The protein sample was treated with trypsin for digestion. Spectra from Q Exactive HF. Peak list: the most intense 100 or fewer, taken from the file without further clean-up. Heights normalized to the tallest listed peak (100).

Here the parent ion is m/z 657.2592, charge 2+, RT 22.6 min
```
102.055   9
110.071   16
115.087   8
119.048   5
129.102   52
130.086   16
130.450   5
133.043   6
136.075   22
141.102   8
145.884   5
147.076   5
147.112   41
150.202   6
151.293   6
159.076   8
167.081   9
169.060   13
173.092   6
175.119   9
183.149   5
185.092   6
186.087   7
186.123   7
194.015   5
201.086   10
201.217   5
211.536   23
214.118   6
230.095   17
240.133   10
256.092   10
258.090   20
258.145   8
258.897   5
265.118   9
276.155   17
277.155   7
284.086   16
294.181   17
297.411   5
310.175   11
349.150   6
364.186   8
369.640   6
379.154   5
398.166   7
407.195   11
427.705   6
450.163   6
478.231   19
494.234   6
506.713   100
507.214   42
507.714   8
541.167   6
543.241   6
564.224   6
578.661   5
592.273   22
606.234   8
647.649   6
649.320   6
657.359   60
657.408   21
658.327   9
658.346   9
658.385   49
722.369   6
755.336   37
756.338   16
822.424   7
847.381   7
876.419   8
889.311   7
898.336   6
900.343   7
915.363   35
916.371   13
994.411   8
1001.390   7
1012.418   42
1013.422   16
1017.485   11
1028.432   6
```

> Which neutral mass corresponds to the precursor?
M = (m/z − 1.00728) × 2 = 1312.504 Da.

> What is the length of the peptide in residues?
Peptide length = 11 residues.

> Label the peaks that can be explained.
147.112: y1
276.155: y2
407.195: y3
478.231: y4
592.273: y5
755.336: y6
915.363: y7
1012.418: y8
506.713: y8++
564.224: y9++
129.102: y1-H2O
130.086: y1-NH3
258.145: y2-H2O
898.336: y7-NH3
994.411: y8-H2O
169.060: b2-H2O
284.086: b3-H2O
541.167: b5-H2O
889.311: b8-H2O
102.055: a1
159.076: a2
186.087: int(NA)
230.095: int(PC(cam)-CO)
258.090: int(PC(cam))
349.150: int(YNA)
606.234: int(PC(cam)YNA)
133.043: immonium C(cam)
136.075: immonium Y
277.155: y2 isotope
507.214: y8++ isotope
507.714: y8++ 2nd isotope
756.338: y6 isotope
916.371: y7 isotope
1013.422: y8 isotope

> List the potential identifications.
EGDPC(cam)YNAMEK
Posterior probability: 0.99